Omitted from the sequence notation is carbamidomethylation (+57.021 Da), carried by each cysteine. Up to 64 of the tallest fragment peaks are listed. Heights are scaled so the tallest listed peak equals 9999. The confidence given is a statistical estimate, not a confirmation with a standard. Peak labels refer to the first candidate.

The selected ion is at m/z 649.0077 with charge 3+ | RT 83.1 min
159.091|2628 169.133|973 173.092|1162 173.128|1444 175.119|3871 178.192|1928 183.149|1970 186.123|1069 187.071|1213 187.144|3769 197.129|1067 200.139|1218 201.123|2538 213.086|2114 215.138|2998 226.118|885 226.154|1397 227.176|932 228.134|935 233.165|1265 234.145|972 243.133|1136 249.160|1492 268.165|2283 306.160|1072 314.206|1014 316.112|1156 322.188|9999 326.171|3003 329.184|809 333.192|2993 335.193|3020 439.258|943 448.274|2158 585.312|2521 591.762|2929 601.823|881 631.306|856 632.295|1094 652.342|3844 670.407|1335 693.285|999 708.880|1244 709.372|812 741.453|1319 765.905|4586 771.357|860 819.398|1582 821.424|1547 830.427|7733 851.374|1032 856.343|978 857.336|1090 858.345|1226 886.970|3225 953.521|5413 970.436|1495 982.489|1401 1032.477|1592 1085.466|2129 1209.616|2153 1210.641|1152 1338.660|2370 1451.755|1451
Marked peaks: y1 +R = 175.12 | y2 +F = 322.19 | y7 = 819.40 | y10²⁺ +NLR = 601.82 | y11²⁺ +T = 652.34 | y12²⁺ +I = 708.88 | y13²⁺ +N = 765.91 | y14²⁺ +E = 830.43 | y15²⁺ +L = 886.97 | b2 +AT = 173.09 | y14-H2O²⁺ = 821.42 | b3-H2O = 268.17 | internal NIT = 329.18
Leading candidate: ATLENITNLRPVGEDFR (confidence 99%)
Mods: none
Calculated mass: 1944.0065 Da
Precursor error: -2.7 ppm
Share of listed intensity explained: 33%
Backbone bonds with an ion: 9 of 16
Organism: Homo sapiens
Order taken from the database: A1-T2, N8-R10, P11-D15

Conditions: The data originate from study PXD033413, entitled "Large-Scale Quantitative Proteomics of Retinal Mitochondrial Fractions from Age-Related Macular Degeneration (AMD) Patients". Sample species: Homo sapiens. Recorded for this sample: material: retinal pigment epithelium, organelle-enriched fraction; clinical group: no AMD (Minnesota Grading System stage 1). Proteolytic enzyme: trypsin. The peptides were measured on Orbitrap Fusion Lumos.